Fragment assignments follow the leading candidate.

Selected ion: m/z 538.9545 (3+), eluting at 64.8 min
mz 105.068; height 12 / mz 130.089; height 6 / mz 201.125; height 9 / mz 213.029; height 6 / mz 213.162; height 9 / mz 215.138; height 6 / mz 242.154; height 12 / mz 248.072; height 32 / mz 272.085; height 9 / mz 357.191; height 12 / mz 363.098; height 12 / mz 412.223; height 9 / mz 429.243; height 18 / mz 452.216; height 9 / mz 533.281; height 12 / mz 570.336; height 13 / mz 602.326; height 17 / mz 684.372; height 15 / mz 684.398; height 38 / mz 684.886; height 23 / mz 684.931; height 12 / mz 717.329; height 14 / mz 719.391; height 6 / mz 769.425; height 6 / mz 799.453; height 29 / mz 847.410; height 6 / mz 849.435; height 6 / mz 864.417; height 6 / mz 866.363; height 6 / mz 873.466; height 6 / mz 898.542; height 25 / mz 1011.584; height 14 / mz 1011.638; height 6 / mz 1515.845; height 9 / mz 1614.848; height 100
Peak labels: 248.072 b2+ | 363.098 b3+ | 412.223 y4-NH3+ | 429.243 y4+ | 533.281 precursor-NH3+++ | 570.336 y10++ | 684.398 y12++ | 717.329 b6+ | 799.453 y7+ | 898.542 y8+ | 1011.638 y9+ | 1614.848 precursor+
Suggested sequence: SC(cam)DLQIVLEKPANK
Match probability: 0.99
Molecular formula: C69H119N19O23S | Calculated monoisotopic mass: 1613.8447 Da | Mass error: -1.9 ppm | Intensity explained: 59% | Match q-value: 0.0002 | Protein match: Ubiquitin protein ligase BRE1 (D915_004539, A0A4E0S1I9) | Position in protein: 762-775 | Protein's organism: Fasciola hepatica | Residues whose order the peaks leave open: S1-C2, L8-K10, P11-K14

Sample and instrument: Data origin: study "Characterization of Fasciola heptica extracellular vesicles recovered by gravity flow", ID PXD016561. The sample was sourced from Fasciola hepatica. The study characterises the protein cargo of extracellular vesicles released in vitro by adult Fasciola hepatica and isolated by a gravity flow dialysis method, comparing it with vesicles from differential centrifugation, and tests their immunomodulatory effects on murine dendritic cells. The deposited data are a shotgun proteomics identification of the gravity-flow vesicles. Experimental condition: material: extracellular vesicles from excretory-secretory products; time: adult stage, 5 h culture; extract: gravity flow dialysis isolation. Enzymatic digestion was performed using trypsin.